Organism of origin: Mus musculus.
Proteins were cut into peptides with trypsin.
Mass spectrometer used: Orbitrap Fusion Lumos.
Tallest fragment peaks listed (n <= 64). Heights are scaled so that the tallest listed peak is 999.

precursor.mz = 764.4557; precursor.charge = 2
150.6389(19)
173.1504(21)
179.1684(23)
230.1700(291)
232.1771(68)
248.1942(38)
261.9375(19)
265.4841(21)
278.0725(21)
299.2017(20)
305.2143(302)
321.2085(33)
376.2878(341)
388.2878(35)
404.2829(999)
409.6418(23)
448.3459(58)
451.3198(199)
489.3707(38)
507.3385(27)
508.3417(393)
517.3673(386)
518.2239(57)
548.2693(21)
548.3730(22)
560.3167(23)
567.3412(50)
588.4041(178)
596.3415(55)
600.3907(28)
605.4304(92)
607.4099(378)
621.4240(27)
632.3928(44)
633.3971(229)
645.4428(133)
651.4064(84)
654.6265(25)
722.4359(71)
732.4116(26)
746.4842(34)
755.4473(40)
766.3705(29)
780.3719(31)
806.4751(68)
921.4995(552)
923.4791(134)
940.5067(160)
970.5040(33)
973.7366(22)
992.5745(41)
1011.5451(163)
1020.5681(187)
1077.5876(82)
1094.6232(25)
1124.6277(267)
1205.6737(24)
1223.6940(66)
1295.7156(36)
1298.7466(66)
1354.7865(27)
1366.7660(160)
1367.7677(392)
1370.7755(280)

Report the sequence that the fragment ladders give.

From precursor m/z 764.4557 and charge 2+, the neutral mass comes to 1526.897 Da.

The y-ion series, read from the C-terminus, with a start of 19.018 (water plus a proton):
y1 451.3198: +432.3020 = K(+304.21)
y2 508.3417: +57.0219 = G
y3 607.4099: +99.0682 = V
y4 722.4359: +115.0260 = D
y ion 940.5067: +218.0708 = possibly A + M(+15.99), or M + S
y ion 1011.5451: +71.0384 = A
y ion 1124.6277: +113.0826 = L/I
The gap from the last y ion to the whole peptide (MH+) is 403.28, which corresponds to V with the terminal +304.21

Series: b; read from: N-terminus; start: a proton (1.007):
b1 404.2829: +403.2756 = V with the terminal +304.21
b2 517.3673: +113.0844 = L/I
b3 588.4041: +71.0368 = A
b ion 806.4751: +218.0710 = possibly A + M(+15.99), or M + S
b ion 921.4995: +115.0244 = D
b ion 1020.5681: +99.0686 = V
b ion 1077.5876: +57.0195 = G
Interval from the last b ion to the full peptide (MH+ less H2O): 432.31 = K(+304.21)

These steps get as far as (tmtpro)-VLA[gap 218.0710]DVGK(tmtpro), leaving the gaps open. Each L may be isoleucine.

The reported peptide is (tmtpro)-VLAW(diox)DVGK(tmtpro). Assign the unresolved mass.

W(diox) accounts for the 218.0710 gap (calc. 218.069).
Peptide mass: 1526.895 Da (calculated).

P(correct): 0.90
Fragment annotation: 305.2143 is tag ion; 376.2878 is a1; 404.2829 is b1; 451.3198 is y1; 489.3707 is a2; 508.3417 is y2; 517.3673 is b2; 518.2239 is internal LAW(diox)D; 588.4041 is b3; 607.4099 is y3; 722.4359 is y4; 755.4473 is parent-H2O++; 806.4751 is b4; 921.4995 is b5; 923.4791 is y5-NH3; 940.5067 is y5; 992.5745 is a6; 1011.5451 is y6; 1020.5681 is b6; 1077.5876 is b7; 1124.6277 is y7